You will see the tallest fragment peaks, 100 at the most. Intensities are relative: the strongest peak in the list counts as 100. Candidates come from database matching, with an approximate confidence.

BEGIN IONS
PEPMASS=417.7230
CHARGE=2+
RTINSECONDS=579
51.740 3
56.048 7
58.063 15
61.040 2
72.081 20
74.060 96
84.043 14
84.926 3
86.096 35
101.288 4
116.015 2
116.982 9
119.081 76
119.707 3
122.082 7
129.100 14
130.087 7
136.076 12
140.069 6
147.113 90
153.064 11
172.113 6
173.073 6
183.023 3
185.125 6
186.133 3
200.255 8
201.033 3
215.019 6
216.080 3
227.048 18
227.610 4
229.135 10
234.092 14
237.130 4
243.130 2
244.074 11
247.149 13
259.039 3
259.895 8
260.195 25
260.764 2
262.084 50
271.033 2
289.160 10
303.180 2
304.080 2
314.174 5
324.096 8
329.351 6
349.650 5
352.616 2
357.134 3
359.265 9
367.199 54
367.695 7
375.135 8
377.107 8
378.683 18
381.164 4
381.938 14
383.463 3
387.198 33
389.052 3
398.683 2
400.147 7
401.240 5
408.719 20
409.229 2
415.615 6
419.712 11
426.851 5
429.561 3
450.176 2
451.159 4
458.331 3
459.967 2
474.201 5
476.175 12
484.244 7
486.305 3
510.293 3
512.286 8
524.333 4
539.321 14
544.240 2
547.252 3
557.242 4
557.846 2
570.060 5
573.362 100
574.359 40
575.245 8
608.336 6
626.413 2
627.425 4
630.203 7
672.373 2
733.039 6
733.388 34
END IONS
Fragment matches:
y1	147.11
y2	260.20
y3	359.27
y4	458.33
y5	573.36
y6	733.39
y6²⁺	367.20
b2	262.08
b3	377.11
b4	476.18
b5	575.25
y1-H2O	129.10
y1-NH3	130.09
b2-H2O	244.07
b5-H2O	557.24
a1	74.06
a2	234.09
a5	547.25
parent-H2O²⁺	408.72
internal C[+57.0215]DVV	474.20
immonium V	72.08
immonium L/I	86.10
Sequences that fit:
1. TC[+57.0215]DVVLK 99%
Mods: carbamidomethylation on C2
Elemental formula: C35H63N9O12S
Cleavages seen: 6 of 6
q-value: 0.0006
Measured neutral mass: 833.431 Da

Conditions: Protease for the digest: trypsin. The experiment used CID for fragmentation.